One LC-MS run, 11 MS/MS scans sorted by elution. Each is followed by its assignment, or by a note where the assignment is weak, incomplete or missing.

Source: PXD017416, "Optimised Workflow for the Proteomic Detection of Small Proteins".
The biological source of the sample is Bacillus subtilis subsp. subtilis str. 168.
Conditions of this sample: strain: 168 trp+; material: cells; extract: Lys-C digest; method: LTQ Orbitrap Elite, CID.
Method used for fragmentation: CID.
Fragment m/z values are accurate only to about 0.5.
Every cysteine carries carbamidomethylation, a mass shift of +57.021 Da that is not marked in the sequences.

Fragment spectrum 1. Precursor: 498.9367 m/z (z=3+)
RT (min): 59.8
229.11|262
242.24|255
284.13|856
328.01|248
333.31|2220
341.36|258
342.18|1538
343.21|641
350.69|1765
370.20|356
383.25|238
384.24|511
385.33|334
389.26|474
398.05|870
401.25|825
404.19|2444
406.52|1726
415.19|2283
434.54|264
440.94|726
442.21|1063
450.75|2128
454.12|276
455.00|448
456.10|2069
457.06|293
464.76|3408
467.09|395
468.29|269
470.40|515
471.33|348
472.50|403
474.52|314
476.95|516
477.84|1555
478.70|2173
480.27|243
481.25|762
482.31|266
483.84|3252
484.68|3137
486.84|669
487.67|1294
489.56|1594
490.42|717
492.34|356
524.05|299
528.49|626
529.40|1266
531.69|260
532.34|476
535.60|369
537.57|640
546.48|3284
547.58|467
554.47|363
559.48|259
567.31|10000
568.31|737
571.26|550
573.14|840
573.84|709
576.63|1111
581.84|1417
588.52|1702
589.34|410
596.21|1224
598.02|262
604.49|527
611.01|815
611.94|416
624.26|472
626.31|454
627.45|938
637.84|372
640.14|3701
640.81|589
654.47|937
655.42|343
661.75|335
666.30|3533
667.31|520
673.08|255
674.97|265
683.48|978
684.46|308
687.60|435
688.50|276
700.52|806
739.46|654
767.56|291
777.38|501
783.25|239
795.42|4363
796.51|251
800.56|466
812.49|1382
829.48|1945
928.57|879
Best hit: KITWK(carb)EVYAGEK (90%)
Chemical formula: C69H107N17O20
Cleavages seen: 7 of 11
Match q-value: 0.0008
From protein: Isocitrate dehydrogenase [NADP] (icd, P39126)
Assigned peaks:
567.31	y5
795.42	y7
666.30	y6
464.76	b7^2
546.48	b8^2
483.84	y8^2
404.19	y4
415.19	b6^2
333.31	y3
829.48	b6
350.69	b5^2
581.84	b9^2
529.40	b4
627.45	y10^2
928.57	b7
284.13	y5^2
700.52	b5
568.31	y5 iso1
667.31	y6 iso1
242.24	b2
796.51	y7 iso1

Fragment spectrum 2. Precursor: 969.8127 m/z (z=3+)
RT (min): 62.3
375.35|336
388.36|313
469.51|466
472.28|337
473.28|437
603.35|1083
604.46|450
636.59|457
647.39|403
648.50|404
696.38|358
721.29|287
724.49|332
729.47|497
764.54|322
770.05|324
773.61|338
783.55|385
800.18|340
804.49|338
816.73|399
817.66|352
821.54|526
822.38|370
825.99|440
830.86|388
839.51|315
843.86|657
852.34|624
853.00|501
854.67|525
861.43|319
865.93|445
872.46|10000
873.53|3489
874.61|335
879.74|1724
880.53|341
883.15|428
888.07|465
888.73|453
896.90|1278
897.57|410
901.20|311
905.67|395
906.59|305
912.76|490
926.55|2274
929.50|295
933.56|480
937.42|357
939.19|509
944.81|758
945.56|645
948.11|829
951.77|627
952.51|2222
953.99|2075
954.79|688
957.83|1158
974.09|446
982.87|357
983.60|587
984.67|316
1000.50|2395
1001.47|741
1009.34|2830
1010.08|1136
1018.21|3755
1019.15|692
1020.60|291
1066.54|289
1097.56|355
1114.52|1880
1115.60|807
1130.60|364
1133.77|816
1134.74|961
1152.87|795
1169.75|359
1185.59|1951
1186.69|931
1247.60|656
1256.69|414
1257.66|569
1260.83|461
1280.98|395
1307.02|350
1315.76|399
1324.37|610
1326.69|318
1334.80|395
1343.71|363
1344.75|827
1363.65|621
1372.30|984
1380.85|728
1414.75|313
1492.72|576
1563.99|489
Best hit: IGSNLYRESLNSGTASAANQPGDGGTGALK picked at isotope +1 (85%)
Chemical formula: C120H196N38O46
Cleavages seen: 15 of 29
From protein: Flagellar basal-body rod protein FlgG (flgG, P23446)
Assigned peaks:
872.46	y10
1018.21	b20^2
873.53	y10 iso1
1009.34	b20-H2O^2 or b20-NH3^2
1000.50	y11
953.99	b19^2
1185.59	y13
1114.52	y12
896.90	b18^2
603.35	y7
1186.69	y13 iso1
1133.77	b10
1001.47	y11 iso1
1247.60	b11
1492.72	b14
933.56	b8
604.46	y7 iso1
825.99	b16^2
1256.69	y14
1334.80	b12
1343.71	y15
1097.56	y12-NH3
804.49	b7
472.28	y5-NH3
861.43	b17^2
1414.75	y16
1020.60	b9
1066.54	b21^2

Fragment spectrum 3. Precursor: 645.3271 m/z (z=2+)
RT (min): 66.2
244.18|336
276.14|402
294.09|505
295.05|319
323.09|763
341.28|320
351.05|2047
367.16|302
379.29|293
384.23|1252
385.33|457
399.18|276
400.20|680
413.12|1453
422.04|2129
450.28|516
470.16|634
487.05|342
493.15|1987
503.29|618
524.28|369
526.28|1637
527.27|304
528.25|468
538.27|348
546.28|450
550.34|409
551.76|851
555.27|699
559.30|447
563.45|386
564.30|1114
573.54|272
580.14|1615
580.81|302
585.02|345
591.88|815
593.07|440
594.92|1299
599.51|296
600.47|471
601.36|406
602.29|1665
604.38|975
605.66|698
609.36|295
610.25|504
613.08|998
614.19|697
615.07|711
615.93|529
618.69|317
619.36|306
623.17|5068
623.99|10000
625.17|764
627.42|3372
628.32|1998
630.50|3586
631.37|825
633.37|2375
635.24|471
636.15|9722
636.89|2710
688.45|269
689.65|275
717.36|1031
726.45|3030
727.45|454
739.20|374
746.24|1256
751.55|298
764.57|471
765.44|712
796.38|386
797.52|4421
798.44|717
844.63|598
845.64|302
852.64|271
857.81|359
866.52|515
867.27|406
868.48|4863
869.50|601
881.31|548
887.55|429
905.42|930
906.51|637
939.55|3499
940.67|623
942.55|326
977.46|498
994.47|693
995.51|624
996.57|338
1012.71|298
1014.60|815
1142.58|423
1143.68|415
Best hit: (carb)-SGYAAASILHEK (85%)
Chemical formula: C56H88N16O19
Cleavages seen: 8 of 11
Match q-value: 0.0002
From protein: UDP-N-acetylmuramoylalanine--D-glutamate ligase (murD, Q03522)
Assigned peaks:
636.15	p-H2O^2
868.48	y8
797.52	y7
939.55	y9
726.45	y6
633.37	b7-H2O
422.04	b4
351.05	b3
493.15	b5
526.28	y4
413.12	y3
746.24	b8-H2O
564.30	b6
551.76	y10^2
1014.60	b10
323.09	a3
798.44	y7 iso1
940.67	y9 iso1
869.50	y8 iso1
727.45	y6 iso1
546.28	b6-H2O
1142.58	y11-NH3
276.14	y2
527.27	y4 iso1

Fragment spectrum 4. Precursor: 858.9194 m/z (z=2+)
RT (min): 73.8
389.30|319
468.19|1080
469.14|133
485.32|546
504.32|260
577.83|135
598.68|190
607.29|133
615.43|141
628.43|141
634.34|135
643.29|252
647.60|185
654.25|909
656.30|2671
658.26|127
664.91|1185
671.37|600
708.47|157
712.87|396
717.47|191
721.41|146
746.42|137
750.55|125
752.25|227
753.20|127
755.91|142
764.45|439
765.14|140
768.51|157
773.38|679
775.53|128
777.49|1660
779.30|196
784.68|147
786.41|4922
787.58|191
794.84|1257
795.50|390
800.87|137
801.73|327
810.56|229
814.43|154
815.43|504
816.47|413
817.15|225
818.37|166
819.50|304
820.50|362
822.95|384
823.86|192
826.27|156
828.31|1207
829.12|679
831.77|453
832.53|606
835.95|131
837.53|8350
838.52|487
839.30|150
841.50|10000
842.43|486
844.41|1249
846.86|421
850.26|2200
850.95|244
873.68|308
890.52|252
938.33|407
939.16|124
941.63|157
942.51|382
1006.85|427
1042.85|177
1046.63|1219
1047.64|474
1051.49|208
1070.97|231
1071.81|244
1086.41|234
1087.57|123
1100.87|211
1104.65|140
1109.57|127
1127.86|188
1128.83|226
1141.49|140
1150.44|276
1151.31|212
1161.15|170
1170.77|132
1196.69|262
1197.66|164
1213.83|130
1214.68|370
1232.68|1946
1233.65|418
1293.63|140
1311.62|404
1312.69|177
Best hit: (carb)-RAVDADRAWEDLEK (75%)
Assigned peaks:
850.26	p-H2O^2
1232.68	y10
1046.63	y8
664.91	b11^2
468.19	b4-NH3
654.25	b6-NH3
671.37	b6
485.32	b4
1047.64	y8 iso1
1233.65	y10 iso1
1311.62	b11-NH3
1214.68	y10-H2O
389.30	y3
819.50	y6
1196.69	b10-NH3
504.32	y4
890.52	y7
643.29	a6
810.56	b7-NH3
1312.69	b11-NH3 iso1
1197.66	b10-NH3 iso1
469.14	b4-NH3 iso1

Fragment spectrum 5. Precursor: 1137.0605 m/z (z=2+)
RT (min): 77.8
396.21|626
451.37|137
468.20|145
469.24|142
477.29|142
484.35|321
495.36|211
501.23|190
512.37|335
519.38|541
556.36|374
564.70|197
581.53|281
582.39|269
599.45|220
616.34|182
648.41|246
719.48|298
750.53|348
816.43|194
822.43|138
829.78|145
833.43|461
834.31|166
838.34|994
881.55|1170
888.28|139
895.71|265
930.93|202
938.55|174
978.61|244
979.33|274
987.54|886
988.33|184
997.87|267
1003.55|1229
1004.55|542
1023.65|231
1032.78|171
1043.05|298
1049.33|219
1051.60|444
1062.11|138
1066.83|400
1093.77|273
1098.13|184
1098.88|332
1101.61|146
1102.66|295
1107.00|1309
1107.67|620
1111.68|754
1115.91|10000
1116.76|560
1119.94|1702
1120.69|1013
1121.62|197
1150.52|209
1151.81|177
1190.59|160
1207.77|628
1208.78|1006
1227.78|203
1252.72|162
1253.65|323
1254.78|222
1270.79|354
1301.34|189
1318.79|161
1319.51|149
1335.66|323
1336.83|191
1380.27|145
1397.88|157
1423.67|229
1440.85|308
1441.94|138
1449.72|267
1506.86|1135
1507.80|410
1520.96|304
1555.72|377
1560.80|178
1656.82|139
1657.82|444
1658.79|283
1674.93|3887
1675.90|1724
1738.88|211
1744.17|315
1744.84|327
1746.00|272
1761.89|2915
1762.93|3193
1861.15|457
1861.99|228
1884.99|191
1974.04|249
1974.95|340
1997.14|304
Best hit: (carb)-KQLVSPAGNQGFGLNAEEENK (85%)
Chemical formula: C96H153N29O35
Cleavages seen: 13 of 20
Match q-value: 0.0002
From protein: Aconitate hydratase A (citB, P09339)
Assigned peaks:
1674.93	y16
1762.93	y17 iso1
1761.89	y17
1675.90	y16 iso1
1003.55	y9
881.55	y17^2
1506.86	y14
838.34	y16^2
987.54	y19^2
1207.77	y11
396.21	b3-NH3
1004.55	y9 iso1
519.38	y4
833.43	y7
1657.82	y16-NH3
1051.60	y20^2
1507.80	y14 iso1
1066.83	b10
1270.79	b12
750.53	b7-NH3
1974.95	y19 iso1
512.37	b4
1744.84	y17-NH3
1335.66	y12
1440.85	b14
719.48	y6
1658.79	y16-NH3 iso1
581.53	b5-H2O
1746.00	y17-NH3 iso1
1449.72	y13
1974.04	y19
648.41	y5
599.45	b5
495.36	b4-NH3
1336.83	y12 iso1
834.31	y7 iso1
1441.94	b14 iso1

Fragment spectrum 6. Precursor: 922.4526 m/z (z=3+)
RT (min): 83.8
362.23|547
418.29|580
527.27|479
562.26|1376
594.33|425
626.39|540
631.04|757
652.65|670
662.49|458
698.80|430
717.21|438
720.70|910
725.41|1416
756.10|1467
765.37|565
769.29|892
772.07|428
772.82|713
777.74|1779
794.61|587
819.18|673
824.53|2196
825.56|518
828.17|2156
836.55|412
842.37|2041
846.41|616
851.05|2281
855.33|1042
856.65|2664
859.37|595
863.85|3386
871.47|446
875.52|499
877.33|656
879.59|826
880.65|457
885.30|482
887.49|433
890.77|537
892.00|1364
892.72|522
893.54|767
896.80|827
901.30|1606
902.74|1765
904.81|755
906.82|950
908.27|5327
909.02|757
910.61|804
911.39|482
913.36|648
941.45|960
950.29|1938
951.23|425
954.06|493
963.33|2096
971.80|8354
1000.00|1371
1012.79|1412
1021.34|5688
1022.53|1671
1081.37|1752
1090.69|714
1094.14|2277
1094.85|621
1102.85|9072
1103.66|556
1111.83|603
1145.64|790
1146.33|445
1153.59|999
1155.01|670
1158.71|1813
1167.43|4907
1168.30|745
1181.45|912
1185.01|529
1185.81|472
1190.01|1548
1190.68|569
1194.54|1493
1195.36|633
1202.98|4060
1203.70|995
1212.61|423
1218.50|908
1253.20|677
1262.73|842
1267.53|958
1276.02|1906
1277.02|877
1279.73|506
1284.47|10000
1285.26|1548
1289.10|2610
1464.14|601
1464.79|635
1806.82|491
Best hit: no reliable match

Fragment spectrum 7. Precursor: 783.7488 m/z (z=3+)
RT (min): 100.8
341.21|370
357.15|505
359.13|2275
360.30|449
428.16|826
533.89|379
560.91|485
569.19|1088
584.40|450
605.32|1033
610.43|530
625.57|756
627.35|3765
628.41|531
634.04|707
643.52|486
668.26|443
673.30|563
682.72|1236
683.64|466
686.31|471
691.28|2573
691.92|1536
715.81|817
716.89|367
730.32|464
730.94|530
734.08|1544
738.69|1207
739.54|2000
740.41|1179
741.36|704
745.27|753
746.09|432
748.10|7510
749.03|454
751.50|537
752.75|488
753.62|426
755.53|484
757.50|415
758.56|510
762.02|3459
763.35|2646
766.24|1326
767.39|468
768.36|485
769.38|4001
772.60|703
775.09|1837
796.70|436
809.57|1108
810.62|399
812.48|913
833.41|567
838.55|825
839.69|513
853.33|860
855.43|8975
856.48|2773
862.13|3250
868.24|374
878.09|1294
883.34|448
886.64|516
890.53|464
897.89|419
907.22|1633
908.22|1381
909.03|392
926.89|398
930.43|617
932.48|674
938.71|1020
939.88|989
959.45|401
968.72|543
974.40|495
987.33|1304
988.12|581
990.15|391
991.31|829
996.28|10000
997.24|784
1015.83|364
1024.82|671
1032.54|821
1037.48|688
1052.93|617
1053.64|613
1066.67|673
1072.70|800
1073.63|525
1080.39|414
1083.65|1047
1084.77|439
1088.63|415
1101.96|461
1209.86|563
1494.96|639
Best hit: NLRLQALEQAEDLPMPK(carb)PDK (90%)
Chemical formula: C101H169N29O33S
Cleavages seen: 9 of 19
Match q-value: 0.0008
From protein: Iron-sulfur cluster assembly protein SufD (sufD, O32165)
Assigned peaks:
996.28	b17^2
855.43	y7
748.10	b13^2
627.35	y5
762.02	y13-H2O^2
862.13	b15^2
856.48	y7 iso1
691.28	b12^2
359.13	y3
809.57	b7
569.19	b10^2
1083.65	y9
938.71	b8
428.16	y7^2
838.55	y7-NH3
1066.67	b9
1494.96	b13
628.41	y5 iso1
839.69	y7-NH3 iso1
360.30	y3 iso1
1084.77	y9 iso1
810.62	b7 iso1
341.21	y3-H2O

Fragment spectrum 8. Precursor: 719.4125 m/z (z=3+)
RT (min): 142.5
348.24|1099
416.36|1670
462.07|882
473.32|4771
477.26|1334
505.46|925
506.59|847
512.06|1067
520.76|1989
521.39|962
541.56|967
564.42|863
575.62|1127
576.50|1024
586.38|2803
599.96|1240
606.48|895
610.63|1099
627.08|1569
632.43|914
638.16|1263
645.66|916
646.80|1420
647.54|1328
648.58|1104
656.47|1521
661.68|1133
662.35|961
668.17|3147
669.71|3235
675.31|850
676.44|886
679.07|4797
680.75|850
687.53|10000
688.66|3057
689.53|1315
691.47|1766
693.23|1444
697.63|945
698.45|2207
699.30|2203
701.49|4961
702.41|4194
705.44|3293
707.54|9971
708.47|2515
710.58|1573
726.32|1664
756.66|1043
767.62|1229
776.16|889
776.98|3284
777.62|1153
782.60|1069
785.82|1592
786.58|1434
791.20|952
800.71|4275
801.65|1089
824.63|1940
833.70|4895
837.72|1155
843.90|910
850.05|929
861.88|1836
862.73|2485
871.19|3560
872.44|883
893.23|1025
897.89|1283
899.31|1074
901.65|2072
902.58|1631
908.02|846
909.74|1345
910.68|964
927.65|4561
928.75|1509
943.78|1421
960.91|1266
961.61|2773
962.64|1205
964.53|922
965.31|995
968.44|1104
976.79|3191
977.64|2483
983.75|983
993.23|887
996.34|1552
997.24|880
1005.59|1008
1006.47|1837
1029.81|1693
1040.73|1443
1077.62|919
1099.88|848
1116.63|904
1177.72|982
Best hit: ELVNK(carb)VSNLSQTITIGLVGK (45%); (carb)-ELVNKVSNLSQTITIGLVGK (30%)
Positional isomers that this scan does not fully resolve.
Assigned peaks under the best match:
687.53	y7
833.70	b15-H2O^2
679.07	b12^2
473.32	y5
927.65	b8 or b17^2
800.71	y8
871.19	b16^2
776.98	b14-H2O^2
688.66	y7 iso1
586.38	y6
901.65	y9
1029.81	y10
416.36	y4
1040.73	b9
801.65	y8 iso1
1116.63	y11
564.42	b10^2
908.02	y17^2

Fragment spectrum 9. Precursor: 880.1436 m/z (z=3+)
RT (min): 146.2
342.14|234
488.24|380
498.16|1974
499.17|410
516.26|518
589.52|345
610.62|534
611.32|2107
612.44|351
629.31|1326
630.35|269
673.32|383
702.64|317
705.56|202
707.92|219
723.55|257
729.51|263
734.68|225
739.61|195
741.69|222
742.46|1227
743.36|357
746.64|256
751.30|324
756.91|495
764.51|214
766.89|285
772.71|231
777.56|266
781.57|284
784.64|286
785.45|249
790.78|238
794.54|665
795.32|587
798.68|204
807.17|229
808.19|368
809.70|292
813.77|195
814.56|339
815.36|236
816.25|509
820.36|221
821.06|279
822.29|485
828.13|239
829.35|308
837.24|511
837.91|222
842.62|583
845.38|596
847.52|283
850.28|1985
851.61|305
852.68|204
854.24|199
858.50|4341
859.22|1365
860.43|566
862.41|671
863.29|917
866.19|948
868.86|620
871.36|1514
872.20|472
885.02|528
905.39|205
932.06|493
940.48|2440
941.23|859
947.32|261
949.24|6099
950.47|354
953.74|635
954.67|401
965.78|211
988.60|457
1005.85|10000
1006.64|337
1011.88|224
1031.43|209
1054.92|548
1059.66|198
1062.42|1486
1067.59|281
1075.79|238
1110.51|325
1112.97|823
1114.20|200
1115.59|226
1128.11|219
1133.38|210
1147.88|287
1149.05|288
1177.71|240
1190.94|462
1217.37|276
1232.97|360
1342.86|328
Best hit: (carb)-IEETLIQPTFIYGHPVEISPLAK (90%)
Chemical formula: C123H192N28O36
Cleavages seen: 5 of 22
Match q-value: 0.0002
From protein: Lysine--tRNA ligase (lysS, P37477)
Assigned peaks:
1005.85	y18^2
949.24	y17^2
940.48	y17-H2O^2 or y17-NH3^2
611.32	b5-H2O or y6-NH3
498.16	b4-H2O or y5-NH3
1062.42	y19^2 or b18^2
629.31	b5
742.46	b6
1112.97	y20^2
953.74	y9
516.26	b4
954.67	y9 iso1
743.36	b6 iso1
630.35	b5 iso1

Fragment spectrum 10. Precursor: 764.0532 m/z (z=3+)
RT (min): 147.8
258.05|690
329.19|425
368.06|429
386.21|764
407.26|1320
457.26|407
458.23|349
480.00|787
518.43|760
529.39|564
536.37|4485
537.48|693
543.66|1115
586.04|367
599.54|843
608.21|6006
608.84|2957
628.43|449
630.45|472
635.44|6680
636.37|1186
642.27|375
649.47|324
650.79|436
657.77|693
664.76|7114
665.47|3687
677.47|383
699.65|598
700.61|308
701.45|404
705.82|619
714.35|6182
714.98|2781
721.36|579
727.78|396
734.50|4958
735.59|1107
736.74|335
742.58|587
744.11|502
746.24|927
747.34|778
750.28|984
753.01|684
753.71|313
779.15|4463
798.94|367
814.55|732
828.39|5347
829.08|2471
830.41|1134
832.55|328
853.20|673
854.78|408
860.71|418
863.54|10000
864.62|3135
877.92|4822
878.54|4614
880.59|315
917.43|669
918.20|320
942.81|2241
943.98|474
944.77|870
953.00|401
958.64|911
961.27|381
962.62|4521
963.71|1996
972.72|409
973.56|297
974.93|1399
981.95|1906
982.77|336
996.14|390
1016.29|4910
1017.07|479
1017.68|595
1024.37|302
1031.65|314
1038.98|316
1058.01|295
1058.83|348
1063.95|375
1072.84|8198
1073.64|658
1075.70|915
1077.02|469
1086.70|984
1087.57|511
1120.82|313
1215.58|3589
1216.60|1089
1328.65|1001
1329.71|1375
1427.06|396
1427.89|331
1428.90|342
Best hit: (carb)-DVAGADEEKQELVEVVEFLK (80%)
Assigned peaks:
863.54	y7
1072.84	b19^2
664.76	b12^2
635.44	y5
714.35	b13^2
608.21	b11^2
828.39	b15^2
734.50	y6
1016.29	b18^2
877.92	b16^2
962.62	y8
536.37	y4
779.15	b14^2
1215.58	b11
864.62	y7 iso1
942.81	b17^2
963.71	y8 iso1
981.95	y17^2
407.26	y3
636.37	y5 iso1
830.41	b8
543.66	b10^2
735.59	y6 iso1
1216.60	b11 iso1
1328.65	b12
1075.70	y9
599.54	b11-H2O^2
386.21	b4
518.43	y4-H2O
537.48	y4 iso1
329.19	b3
457.26	b5
701.45	b7
953.00	y16^2

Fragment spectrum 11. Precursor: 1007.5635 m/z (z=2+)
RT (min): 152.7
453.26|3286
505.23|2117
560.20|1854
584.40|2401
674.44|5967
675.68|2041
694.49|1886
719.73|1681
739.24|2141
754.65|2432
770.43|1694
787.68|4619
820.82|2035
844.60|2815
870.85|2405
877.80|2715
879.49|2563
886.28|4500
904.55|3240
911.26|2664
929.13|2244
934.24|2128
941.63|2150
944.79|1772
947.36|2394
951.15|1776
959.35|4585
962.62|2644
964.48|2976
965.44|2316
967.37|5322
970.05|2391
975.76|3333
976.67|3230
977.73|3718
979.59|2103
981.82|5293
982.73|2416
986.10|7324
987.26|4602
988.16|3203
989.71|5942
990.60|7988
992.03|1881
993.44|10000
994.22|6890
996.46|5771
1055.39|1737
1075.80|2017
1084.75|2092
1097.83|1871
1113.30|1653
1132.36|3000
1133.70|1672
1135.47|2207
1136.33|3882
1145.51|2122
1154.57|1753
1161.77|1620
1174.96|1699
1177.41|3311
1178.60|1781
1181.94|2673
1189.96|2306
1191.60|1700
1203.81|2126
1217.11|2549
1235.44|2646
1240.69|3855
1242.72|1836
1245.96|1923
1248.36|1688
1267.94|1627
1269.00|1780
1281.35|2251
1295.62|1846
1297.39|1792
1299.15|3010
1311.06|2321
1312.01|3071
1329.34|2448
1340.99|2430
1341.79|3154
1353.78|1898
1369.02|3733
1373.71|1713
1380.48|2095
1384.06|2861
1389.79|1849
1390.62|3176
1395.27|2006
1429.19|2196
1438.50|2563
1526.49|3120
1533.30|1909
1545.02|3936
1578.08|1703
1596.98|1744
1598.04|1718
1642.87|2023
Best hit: (carb)-NVTILTNSLDIINAASALK (40%)
Assigned peaks:
674.44	y7
787.68	y8
886.28	b8
453.26	b4-H2O
584.40	b5
929.13	y18^2
560.20	y6
1596.98	b15
1598.04	b15 iso1
770.43	y8-NH3